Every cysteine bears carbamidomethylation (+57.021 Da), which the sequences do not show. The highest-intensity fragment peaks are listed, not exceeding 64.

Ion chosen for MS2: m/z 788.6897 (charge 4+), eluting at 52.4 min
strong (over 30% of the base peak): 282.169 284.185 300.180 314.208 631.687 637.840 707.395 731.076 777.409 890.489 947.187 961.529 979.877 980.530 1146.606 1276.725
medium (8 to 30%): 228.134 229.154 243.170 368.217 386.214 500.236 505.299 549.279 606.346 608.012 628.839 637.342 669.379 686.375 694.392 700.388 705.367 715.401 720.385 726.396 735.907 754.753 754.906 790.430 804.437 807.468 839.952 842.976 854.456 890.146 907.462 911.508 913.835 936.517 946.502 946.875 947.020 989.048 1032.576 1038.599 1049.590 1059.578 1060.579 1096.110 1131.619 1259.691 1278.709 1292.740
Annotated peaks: {"int IN": 228.134, "y2-NH3": 229.154, "b3": 314.208, "y5": 505.299, "y6": 606.346, "b18 3+": 608.012, "b19 3+": 631.687, "b20 3+": 669.379, "b21 3+": 707.395, "b14 2+": 715.401, "y7": 720.385, "b22 3+": 731.076, "b23 3+": 754.753, "y8": 777.409, "b16 2+": 807.468, "b17 2+": 842.976, "y27 3+": 890.146, "y9": 890.489, "b18 2+": 911.508, "y28 3+": 913.835, "b9-H2O": 936.517, "b19 2+": 947.020, "y10": 961.529, "y30 3+": 979.877, "y11": 1032.576, "b21 2+": 1060.579, "b22 2+": 1096.110, "b23 2+": 1131.619, "y12": 1146.606, "y13": 1259.691, "b13": 1292.740}
Call: TLVVAGERQPAAVHALAHAINAALGNTGTTVK
Match probability: 0.99
Mods: none | Chemical formula: C137H231N43O42 | Calculated monoisotopic mass: 3150.7262 Da | Mass error: +1.1 ppm | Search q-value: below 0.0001 | Protein: Molybdopterin oxidoreductase, iron-sulfur binding subunit (MXAN_6079, Q1CZF9) | Protein positions: 400-431

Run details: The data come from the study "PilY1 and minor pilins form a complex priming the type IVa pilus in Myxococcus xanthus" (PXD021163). Sample source (organism): Myxococcus xanthus DK 1622. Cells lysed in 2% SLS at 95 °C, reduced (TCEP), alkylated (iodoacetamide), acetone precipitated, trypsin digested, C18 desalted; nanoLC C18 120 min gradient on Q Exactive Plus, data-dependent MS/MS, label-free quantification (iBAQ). The sample: strain: DK1622 derivative. Proteolysis was carried out with trypsin.